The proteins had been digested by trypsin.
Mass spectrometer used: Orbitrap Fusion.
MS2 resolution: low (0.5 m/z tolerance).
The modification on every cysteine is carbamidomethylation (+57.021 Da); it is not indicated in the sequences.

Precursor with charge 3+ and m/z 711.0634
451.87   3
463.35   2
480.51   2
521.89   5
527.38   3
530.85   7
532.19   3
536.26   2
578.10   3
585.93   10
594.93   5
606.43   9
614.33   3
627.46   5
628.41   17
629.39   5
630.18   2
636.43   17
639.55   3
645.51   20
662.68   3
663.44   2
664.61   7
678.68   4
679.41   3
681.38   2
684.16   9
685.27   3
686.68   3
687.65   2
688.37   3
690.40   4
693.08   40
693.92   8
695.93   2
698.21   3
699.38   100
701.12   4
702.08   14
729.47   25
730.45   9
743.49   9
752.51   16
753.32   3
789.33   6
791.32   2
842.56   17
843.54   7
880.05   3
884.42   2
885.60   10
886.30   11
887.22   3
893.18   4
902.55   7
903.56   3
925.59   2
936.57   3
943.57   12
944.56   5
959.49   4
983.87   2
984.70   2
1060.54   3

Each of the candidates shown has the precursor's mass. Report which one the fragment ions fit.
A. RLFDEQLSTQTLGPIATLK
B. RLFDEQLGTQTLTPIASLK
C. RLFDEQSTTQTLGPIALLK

Chosen: B (RLFDEQLGTQTLTPIASLK).

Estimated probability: 0.99
Marked peaks: 585.93 [b10-H2O++] | 606.43 [y12-H2O++] | 628.41 [y6] | 629.39 [y6 isotope] | 636.43 [b11-H2O++] | 645.51 [b11++] | 693.08 [b12-H2O++] | 702.08 [b12++] | 729.47 [y7] | 730.45 [y7 isotope] | 743.49 [b13-H2O++] | 752.51 [b13++] | 789.33 [b6] | 842.56 [y8] | 843.54 [y8 isotope] | 902.55 [b7] | 903.56 [b7 isotope] | 943.57 [y9] | 944.56 [y9 isotope] | 959.49 [b8] | 1060.54 [b9]